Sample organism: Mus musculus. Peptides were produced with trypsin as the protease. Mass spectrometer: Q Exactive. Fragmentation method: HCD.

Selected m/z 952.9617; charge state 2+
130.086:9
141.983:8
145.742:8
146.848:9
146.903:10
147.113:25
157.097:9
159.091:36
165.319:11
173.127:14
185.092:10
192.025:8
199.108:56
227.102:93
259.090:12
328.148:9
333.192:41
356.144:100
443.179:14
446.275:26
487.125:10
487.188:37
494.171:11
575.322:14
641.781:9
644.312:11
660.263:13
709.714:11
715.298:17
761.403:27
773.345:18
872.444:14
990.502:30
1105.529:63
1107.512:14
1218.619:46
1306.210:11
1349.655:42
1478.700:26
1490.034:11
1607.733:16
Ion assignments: 147.113 y1; 333.192 y2; 446.275 y3; 575.322 y4; 761.403 y5; 990.502 y7; 1105.529 y8; 1218.619 y9; 1349.655 y10; 1478.700 y11; 1607.733 y12; 130.086 y1-NH3; 173.127 a2; 157.097 SP-CO internal; 185.092 SP internal; 199.108 PE-CO internal; 227.102 PE internal; 259.090 EE internal; 356.144 PEE internal; 443.179 SPEE internal; 487.188 PEEM internal; 715.298 PEEMLD internal; 159.091 immonium W
Candidates:
  LSPEEMLDTQWELWK (prob. 0.99)
Monoisotopic mass: 1903.9026 Da
Precursor error: +3.3 ppm
Intensity explained: 79%
Backbone bonds with an ion: 11 of 14
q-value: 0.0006
Source protein: Cathepsin K (Ctsk, P55097)
Observed mass: 1903.909 Da
Termini: one end was not made by the enzyme